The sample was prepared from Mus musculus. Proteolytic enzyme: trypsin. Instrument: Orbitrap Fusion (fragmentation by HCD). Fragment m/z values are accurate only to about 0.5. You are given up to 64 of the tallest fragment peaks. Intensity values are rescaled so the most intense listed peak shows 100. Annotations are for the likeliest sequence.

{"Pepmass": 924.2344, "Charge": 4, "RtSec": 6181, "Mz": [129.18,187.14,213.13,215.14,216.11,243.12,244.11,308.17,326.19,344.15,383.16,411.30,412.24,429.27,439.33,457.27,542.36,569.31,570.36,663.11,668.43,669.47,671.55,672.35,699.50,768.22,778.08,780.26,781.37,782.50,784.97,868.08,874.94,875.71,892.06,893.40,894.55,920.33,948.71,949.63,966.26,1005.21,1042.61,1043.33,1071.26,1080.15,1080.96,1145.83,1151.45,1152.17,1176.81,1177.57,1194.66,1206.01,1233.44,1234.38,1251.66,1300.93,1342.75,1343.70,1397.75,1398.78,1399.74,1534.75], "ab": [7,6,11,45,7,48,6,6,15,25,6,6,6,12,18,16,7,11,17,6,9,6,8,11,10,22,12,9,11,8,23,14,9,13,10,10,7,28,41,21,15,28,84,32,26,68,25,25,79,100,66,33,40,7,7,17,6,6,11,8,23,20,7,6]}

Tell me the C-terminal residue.
K = lysine.

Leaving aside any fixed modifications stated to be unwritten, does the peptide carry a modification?
No modification to report.

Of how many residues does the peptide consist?
The peptide has 31 residues.

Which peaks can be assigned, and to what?
383.16,y3 +HVK
569.31,y4 +W
668.43,y5 +V
781.37,y6 +L
1300.93,y11
1397.75,y12 +P
699.50,y12(2+)
1534.75,y13 +H
768.22,y13(2+)
874.94,y15(2+) +TI
948.71,y16(2+) +F
1005.21,y17(2+) +L
1176.81,y20(2+) +PDM
784.97,y20(3+)
1233.44,y21(2+) +N
1080.15,y27(3+)
1151.45,y29(3+) +TL
1194.66,y30(3+) +E
243.12,b2 +IE
344.15,b3 +T
457.27,b4 +L
570.36,b5 +L
671.55,b6 +T
1342.75,b11
778.08,b13(2+) +PD
129.18,y1-18
326.19,b3-18
439.33,b4-18
215.14,a2
429.27,a4
542.36,a5
1042.61,b27(3+) or y26(3+)
1343.70,b11 iso1
1398.78,y12 iso1

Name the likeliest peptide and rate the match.
IETLLTEWNKNPDMLFTIHPVDGTFLVWHVK
Reliability: confident